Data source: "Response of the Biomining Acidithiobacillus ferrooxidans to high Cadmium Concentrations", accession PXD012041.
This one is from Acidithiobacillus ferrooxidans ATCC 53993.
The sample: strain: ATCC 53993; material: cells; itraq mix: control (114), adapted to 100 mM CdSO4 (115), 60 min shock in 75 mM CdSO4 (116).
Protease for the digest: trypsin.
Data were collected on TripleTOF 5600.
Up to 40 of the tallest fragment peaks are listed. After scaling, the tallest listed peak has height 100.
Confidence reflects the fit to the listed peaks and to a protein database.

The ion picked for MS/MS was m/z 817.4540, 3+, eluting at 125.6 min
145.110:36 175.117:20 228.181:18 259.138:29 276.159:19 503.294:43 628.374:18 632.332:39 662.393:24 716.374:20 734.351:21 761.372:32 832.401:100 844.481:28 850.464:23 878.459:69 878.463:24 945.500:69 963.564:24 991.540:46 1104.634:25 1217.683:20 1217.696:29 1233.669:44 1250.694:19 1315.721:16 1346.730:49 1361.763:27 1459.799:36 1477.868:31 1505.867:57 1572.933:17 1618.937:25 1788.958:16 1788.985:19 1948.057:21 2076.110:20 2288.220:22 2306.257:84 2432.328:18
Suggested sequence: (+144.10)-MNK(+144.10)SELIEK(+144.10)IAEEAGVTR
Confidence: 99%
Modifications: an iTRAQ 4-plex tag on the N-terminus, an iTRAQ 4-plex tag on K3 and an iTRAQ 4-plex tag on K9; Elemental formula: C97[13C]9H184N27[15N]3O33S; Theoretical neutral mass: 2449.3576 Da; Precursor error: -7.1 ppm; Matched intensity: 66%; Taxon: Acidithiobacillus ferrooxidans; Neutral mass: 2449.340 Da; Order taken from the database: M1-K3, S4-E5, A14-G15, V16-T17
Fragment ions:
145.110 36 whole tag
175.117 20 y1+
228.181 18 unknown
259.138 29 y2-NH3+
276.159 19 unknown
503.294 43 y5+
628.374 18 unknown
632.332 39 y6+
662.393 24 b3+
716.374 20 unknown
734.351 21 unknown
761.372 32 y7+
832.401 100 y8+
844.481 28 unknown
850.464 23 a5+
878.459 69 unknown
878.463 24 b5+
945.500 69 y9+
963.564 24 unknown
991.540 46 b6+
1104.634 25 b7+
1217.683 20 unknown
1217.696 29 y10+
1233.669 44 b8+
1250.694 19 unknown
1315.721 16 unknown
1346.730 49 y11+
1361.763 27 unknown
1459.799 36 y12+
1477.868 31 a9+
1505.867 57 b9+
1572.933 17 y13+
1618.937 25 b10+
1788.958 16 unknown
1788.985 19 y15+
1948.057 21 b13+
2076.110 20 b15+
2288.220 22 unknown
2306.257 84 unknown
2432.328 18 unknown